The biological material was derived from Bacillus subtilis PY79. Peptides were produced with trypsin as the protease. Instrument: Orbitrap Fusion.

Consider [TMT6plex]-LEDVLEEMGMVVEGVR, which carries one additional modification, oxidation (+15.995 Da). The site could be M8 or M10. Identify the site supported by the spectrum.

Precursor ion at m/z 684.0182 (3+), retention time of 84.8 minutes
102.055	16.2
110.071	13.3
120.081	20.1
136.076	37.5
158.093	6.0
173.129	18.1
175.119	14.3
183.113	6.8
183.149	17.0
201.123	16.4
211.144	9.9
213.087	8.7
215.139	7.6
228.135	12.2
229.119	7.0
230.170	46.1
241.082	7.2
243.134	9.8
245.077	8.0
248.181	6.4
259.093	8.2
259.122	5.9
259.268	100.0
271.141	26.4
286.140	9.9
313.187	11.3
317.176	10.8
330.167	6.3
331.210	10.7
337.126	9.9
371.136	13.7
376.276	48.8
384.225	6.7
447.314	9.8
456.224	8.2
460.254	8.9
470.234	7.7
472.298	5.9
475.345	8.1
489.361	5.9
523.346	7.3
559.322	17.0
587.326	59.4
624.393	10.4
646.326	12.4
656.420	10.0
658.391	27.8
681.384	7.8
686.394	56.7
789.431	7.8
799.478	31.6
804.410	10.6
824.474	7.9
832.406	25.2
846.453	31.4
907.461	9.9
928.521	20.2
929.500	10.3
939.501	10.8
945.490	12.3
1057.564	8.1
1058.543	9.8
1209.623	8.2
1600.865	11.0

M8 is the modified position, so the peptide reads [TMT6plex]-LEDVLEEM[Oxidation]GMVVEGVR. Compatible with y7 at 789.431 and y8 at 846.453: M8. Not compatible: M10.

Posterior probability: 0.99
Identified fragments: 587.326 (b3) | 686.394 (b4) | 230.170 (cleaved tag) | 799.478 (b5) | 846.453 (y8) | 658.391 (y6) | 928.521 (b6) | 559.322 (y5) | 102.055 (E immonium) | 175.119 (y1) | 331.210 (y3) | 286.140 (int VEG) | 460.254 (y4) | 1057.564 (b7) | 789.431 (y7) | 158.093 (y1-NH3) | 472.298 (b2)